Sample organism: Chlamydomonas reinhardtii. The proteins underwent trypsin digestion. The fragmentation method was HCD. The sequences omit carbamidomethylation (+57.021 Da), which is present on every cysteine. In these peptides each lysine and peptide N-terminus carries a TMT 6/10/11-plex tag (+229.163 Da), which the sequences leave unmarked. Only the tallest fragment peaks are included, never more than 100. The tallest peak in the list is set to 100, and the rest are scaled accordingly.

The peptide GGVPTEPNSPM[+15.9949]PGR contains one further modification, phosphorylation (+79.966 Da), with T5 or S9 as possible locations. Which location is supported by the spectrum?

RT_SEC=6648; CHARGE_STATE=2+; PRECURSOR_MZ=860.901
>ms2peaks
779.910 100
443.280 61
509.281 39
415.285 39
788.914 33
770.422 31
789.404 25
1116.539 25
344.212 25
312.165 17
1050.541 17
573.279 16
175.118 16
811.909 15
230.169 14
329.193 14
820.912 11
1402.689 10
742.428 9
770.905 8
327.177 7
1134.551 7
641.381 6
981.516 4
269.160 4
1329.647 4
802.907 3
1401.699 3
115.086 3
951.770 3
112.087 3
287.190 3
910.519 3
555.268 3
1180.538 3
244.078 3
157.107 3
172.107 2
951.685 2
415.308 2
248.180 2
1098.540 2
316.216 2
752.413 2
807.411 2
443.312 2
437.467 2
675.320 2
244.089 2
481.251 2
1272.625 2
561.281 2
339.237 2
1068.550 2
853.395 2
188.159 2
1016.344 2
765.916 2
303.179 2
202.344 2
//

The modification must be on S9, not on T5, to fit b5 at 641.381, b6 at 770.422 and b8 at 981.516. The modification resides on S9; written in full, GGVPTEPNS[+79.9663]PM[+15.9949]PGR.

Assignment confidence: almost certain
Ions assigned: 175.118 y1 | 329.193 y3 | 573.279 y5 | 287.190 b1 | 344.212 b2 | 443.280 b3 | 641.381 b5 | 770.422 b6 | 981.516 b8 | 157.107 y1-H2O | 312.165 y3-NH3 | 509.281 y5-CH4SO | 853.395 y8-H3PO4 | 1180.538 y11-H3PO4 | 752.413 b6-H2O | 1050.541 b9-H3PO4 | 316.216 a2 | 415.285 a3 | 742.428 a6 | 811.909 p-H3PO4++ | 112.087 Imm-R-NH3 | 230.169 intact tag